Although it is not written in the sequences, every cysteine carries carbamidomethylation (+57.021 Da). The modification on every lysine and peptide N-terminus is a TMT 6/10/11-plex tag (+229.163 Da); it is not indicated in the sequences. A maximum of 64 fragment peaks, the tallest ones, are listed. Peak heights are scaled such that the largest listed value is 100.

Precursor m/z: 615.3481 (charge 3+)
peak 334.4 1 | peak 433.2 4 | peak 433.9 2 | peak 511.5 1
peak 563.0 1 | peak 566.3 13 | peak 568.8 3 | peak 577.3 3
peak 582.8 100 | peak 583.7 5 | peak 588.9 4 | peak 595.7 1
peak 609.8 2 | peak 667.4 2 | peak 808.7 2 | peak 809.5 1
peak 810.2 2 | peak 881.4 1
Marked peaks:
433.2 y8++
582.8 p-H3PO4+++
Best match: KGPAS[+79.9663]PTRPAAPR - 0.35; alternatively anything else - 0.65

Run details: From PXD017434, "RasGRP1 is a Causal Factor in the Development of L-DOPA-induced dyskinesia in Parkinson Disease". The sample analysed here came from Mus musculus. Sample conditions: material: striatum; treatment: L-DOPA; extract: phosphopeptide enrichment (Fe-NTA). The peptides come from proteins digested with trypsin. Fragmentation by CID; spectra measured on Orbitrap Fusion. The fragment scans are low resolution (about ±0.5 m/z).